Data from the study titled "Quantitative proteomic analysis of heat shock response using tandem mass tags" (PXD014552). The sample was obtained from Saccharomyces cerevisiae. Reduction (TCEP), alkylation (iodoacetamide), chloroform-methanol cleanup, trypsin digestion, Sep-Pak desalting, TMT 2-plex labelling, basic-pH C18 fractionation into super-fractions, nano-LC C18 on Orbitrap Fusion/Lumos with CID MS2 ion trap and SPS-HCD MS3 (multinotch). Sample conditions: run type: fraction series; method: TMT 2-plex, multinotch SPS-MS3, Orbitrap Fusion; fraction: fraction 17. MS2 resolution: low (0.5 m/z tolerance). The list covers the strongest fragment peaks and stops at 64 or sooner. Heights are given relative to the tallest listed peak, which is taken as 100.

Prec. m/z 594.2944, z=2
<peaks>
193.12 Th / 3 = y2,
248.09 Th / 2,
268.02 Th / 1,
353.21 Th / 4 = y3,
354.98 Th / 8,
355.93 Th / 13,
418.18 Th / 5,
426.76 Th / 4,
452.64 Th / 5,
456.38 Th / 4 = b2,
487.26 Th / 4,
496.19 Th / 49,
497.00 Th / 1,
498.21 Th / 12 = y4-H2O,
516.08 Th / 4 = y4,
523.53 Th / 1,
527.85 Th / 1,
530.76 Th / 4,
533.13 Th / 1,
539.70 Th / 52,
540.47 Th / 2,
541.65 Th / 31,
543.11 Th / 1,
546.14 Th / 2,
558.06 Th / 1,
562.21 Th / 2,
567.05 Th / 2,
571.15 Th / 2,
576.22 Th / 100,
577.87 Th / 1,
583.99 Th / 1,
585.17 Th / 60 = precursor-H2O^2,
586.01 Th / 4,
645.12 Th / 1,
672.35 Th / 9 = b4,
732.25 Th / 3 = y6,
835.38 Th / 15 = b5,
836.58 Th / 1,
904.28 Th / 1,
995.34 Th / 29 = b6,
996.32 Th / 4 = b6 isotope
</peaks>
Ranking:
1. [+229.1629]-LLSEYC[+57.0215]SS	almost certain
Monoisotopic mass: 1186.5743 Da
Precursor error: -0.0 ppm
Explained intensity: 33%
Cleavages seen: 4 of 7
Order taken from the database: L1-L2, S3-E4